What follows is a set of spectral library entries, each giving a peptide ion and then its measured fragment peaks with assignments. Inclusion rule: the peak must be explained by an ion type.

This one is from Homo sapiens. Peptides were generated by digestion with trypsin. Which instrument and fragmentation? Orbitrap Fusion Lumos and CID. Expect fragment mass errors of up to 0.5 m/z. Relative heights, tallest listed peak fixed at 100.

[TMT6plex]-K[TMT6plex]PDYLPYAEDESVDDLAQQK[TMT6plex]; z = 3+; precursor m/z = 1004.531
[
376.33 = 28 = y1,
400.31 = 31 = b3++,
504.41 = 19 = y2,
538.41 = 24 = b5++,
587.35 = 29 = b6++ or b1,
632.44 = 54 = y3,
668.50 = 24 = b7++,
703.63 = 72 = y4,
768.66 = 25 = b9++,
799.54 = 24 = b3 or y5-NH3,
816.79 = 36 = y5,
825.93 = 100 = b10++,
890.62 = 44 = b11++,
925.21 = 38 = b12-H2O++,
931.61 = 31 = y6,
934.17 = 47 = b12++,
968.96 = 28 = y15++,
974.60 = 43 = b13-H2O++,
983.62 = 29 = b13++,
1041.13 = 54 = b14++,
1046.67 = 58 = y7,
1075.77 = 52 = b5,
1098.59 = 81 = b15++,
1145.79 = 18 = y8,
1155.22 = 75 = b16++,
1190.70 = 91 = b17++,
1232.64 = 24 = y9,
1254.73 = 50 = b18++,
1318.74 = 35 = b19++,
1343.87 = 16 = y10-H2O,
1361.82 = 26 = y10,
1476.75 = 19 = y11,
1850.01 = 28 = b12-NH3,
1850.97 = 24 = b12-NH3 iso1
]
Est. probability: 0.99

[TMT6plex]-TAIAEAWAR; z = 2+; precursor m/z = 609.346
[
229.12 = 7 = y2-NH3,
303.21 = 6 = a1,
331.23 = 19 = b1,
402.28 = 19 = b2,
415.28 = 10 = y3-NH3,
432.24 = 6 = y3,
503.32 = 96 = y4,
515.38 = 27 = b3,
586.41 = 24 = b4,
600.44 = 63 = parent-H2O++,
632.34 = 10 = y5,
687.45 = 7 = a5,
703.47 = 25 = y6,
715.52 = 100 = b5,
786.52 = 68 = b6,
787.53 = 18 = b6 iso1,
816.52 = 24 = y7,
887.61 = 41 = y8,
944.62 = 6 = a7,
972.62 = 22 = b7,
1043.67 = 27 = b8
]
Est. probability: 0.99

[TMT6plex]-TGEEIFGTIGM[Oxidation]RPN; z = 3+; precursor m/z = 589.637
[
230.18 = 6 = y2,
386.29 = 8 = y3,
422.26 = 9 = y8-H2O++,
431.23 = 8 = y8++,
495.95 = 17 = y9-H2O++,
504.84 = 14 = y9++,
523.73 = 35 = b8-H2O++,
532.95 = 44 = b8++,
573.33 = 23 = y5-NH3,
574.46 = 7 = y5-NH3 iso1,
580.37 = 100 = b9-H2O++,
583.72 = 33 = parent-H2O+++,
617.82 = 15 = b10++,
646.41 = 10 = b4,
691.31 = 7 = b11++,
703.50 = 10 = y6,
759.49 = 30 = b5,
760.41 = 7 = b5 iso1,
769.46 = 35 = b12++,
843.45 = 9 = y8-H2O,
861.54 = 7 = y8,
906.59 = 12 = b6,
990.62 = 6 = y9-H2O,
1046.61 = 11 = b8-H2O,
1064.62 = 9 = b8
]
Est. probability: 0.99

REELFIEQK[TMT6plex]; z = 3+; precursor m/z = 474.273
[
252.75 = 22 = y2++,
317.24 = 30 = y3++,
373.78 = 26 = y4++,
376.33 = 81 = y1,
377.31 = 7 = y1 iso1,
394.80 = 41 = b6++,
447.40 = 7 = y5++,
450.35 = 9 = b7-H2O++,
459.33 = 100 = b7++,
468.36 = 38 = parent-H2O+++,
504.38 = 82 = y2,
523.37 = 30 = b8++,
528.35 = 8 = b4,
615.43 = 9 = y3-H2O,
633.48 = 32 = y3,
675.41 = 71 = b5,
788.52 = 54 = b6,
917.60 = 14 = b7
]
Est. probability: 0.99